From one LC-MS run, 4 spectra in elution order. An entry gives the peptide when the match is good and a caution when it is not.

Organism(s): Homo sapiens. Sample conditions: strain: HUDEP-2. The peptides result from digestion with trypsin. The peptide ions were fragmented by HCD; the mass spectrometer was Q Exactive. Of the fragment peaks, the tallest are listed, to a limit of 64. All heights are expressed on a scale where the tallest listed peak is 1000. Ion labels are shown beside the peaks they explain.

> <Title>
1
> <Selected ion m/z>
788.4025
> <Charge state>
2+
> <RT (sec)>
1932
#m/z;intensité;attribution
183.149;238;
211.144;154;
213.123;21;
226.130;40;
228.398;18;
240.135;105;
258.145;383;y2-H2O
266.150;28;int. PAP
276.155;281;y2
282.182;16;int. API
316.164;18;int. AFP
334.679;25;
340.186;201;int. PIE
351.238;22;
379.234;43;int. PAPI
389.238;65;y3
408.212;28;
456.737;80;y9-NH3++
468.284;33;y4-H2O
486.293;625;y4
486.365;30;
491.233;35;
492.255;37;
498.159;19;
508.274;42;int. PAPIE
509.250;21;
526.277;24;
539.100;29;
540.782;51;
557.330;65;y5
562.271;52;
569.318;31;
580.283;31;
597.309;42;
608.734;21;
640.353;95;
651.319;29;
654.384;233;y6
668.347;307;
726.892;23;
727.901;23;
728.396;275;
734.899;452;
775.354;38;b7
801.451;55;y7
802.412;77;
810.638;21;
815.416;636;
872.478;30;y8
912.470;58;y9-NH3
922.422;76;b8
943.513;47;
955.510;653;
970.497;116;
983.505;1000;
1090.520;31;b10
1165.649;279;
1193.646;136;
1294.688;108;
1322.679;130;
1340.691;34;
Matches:
#1 C[Carbamidomethyl]K[Carboxymethyl]VNSGAFPAPIEK	toss-up, 60%
#2 none of these	toss-up, 40%

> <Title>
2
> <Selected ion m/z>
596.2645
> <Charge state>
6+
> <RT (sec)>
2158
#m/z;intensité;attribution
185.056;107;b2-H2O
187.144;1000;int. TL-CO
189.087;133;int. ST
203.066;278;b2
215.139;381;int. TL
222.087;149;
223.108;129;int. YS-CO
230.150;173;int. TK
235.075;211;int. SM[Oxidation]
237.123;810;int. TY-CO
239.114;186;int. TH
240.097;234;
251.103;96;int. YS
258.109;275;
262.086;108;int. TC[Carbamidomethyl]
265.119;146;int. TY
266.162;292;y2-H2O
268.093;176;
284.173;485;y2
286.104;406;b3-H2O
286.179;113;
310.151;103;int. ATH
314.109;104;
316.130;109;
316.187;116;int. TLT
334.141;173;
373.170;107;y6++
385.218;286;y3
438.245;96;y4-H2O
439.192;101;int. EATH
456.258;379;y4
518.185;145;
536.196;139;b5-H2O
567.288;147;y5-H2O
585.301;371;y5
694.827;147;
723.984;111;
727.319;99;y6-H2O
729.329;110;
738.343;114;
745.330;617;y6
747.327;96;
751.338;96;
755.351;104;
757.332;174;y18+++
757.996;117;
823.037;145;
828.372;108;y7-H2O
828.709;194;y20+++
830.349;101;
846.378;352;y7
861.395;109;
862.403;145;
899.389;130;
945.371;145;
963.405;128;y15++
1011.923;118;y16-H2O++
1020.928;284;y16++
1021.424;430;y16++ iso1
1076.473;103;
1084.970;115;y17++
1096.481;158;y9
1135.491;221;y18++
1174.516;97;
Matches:
#1 DSTYSM[Oxidation]SSTLTLTKDEYERHN[Deamidated]SYTC[Carbamidomethyl]EATHK	very likely, 85%
#2 none of these	long shot, 15%
Chemical formula: C148H226N40O59S2; Error: +2.2 ppm; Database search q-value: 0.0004; Residues the ladder does not order: D1-S2, T3-L10, T11-L12, E16-N21, S22-Y23, H29-K30

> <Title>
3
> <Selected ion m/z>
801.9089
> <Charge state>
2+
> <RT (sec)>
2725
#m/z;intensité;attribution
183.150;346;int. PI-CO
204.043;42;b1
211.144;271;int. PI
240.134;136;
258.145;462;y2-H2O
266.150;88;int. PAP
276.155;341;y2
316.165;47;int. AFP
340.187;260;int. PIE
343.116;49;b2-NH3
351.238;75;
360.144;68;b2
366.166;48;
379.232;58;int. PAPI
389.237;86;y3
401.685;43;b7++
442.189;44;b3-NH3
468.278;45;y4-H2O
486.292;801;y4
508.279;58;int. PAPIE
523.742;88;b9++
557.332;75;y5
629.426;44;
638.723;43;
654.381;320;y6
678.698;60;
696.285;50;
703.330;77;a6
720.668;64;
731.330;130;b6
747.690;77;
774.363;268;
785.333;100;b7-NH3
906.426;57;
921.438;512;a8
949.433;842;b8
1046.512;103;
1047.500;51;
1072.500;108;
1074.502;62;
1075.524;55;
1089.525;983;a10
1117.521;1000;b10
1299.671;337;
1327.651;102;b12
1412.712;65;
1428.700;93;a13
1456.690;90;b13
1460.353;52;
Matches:
#1 [Carbamyl]-C[Carbamidomethyl]RVNSAAFPAPIEK	very likely, 90%
Chemical formula: C69H111N21O21S; Error: +3.0 ppm; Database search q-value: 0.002; Residues the ladder does not order: V3-A6

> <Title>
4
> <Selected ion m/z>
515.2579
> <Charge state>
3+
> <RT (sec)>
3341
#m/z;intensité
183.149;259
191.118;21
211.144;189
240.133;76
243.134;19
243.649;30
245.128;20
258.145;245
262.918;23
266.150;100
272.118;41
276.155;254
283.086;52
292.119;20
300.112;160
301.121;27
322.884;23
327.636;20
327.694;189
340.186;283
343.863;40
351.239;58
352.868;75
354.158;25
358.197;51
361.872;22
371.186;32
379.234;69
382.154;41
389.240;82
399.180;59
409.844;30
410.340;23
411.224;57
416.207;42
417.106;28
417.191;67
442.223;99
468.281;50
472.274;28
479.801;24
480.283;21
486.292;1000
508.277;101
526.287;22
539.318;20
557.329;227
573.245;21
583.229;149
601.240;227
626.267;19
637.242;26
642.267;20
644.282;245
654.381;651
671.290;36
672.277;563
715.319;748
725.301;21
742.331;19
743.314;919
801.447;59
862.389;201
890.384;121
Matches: no peptide assigned